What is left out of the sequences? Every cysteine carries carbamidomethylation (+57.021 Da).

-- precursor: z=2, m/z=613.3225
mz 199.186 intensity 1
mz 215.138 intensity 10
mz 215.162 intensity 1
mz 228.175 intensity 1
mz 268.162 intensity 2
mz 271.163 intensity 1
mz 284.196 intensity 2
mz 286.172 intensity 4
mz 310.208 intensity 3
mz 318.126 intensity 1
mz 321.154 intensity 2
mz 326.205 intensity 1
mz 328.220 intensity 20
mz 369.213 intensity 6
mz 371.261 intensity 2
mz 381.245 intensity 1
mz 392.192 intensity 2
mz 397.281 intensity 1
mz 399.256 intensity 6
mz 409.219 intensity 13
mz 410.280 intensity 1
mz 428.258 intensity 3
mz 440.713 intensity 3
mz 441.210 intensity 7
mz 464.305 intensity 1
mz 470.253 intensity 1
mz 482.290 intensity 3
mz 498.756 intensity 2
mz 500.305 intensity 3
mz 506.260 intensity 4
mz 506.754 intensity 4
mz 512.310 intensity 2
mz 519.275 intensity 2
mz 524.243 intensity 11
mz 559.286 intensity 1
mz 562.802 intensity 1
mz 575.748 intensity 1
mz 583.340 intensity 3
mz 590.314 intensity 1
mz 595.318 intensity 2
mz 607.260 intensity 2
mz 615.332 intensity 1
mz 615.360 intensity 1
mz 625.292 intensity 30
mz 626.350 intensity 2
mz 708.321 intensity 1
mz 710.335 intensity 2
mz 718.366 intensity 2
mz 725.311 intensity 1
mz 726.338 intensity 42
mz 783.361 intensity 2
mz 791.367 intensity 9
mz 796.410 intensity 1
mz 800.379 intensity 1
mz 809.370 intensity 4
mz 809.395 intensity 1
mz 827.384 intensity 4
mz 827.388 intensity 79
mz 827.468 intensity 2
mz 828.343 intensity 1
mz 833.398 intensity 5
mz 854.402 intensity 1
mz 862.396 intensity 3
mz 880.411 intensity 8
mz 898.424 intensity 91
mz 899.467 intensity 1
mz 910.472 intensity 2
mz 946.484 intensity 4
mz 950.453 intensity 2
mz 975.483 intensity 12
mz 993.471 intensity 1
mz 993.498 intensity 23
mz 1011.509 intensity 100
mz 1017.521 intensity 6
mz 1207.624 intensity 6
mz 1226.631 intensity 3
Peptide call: TILATTTDAYR 99%
Calculated monoisotopic mass: 1224.6350 Da; Cleavages seen: 8 of 10; Protein: Isoleucine--tRNA ligase (ileS, Q9AAA5); Location: 683-693
Annotated peaks:
* 215.138 = b2
* 310.208 = b3-H2O
* 318.126 = int TTD
* 321.154 = y2-NH3
* 328.220 = b3
* 371.261 = a4
* 381.245 = b4-H2O
* 392.192 = y3-NH3
* 399.256 = b4
* 409.219 = y3
* 440.713 = y8-H2O++
* 482.290 = b5-H2O
* 500.305 = b5
* 506.260 = y9++
* 524.243 = y4
* 562.802 = y10++
* 583.340 = b6-H2O
* 625.292 = y5
* 708.321 = y6-H2O
* 726.338 = y6
* 809.370 = y7-H2O
* 827.388 = y7
* 880.411 = y8-H2O
* 898.424 = y8
* 993.498 = y9-H2O
* 1011.509 = y9

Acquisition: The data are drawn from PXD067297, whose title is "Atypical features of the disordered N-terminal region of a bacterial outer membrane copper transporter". The sample analysed here came from Caulobacter vibrioides NA1000. Recorded for this sample: strain: NA1000; medium: PYE. Digestion enzyme: trypsin. Data acquired on timsTOF Pro.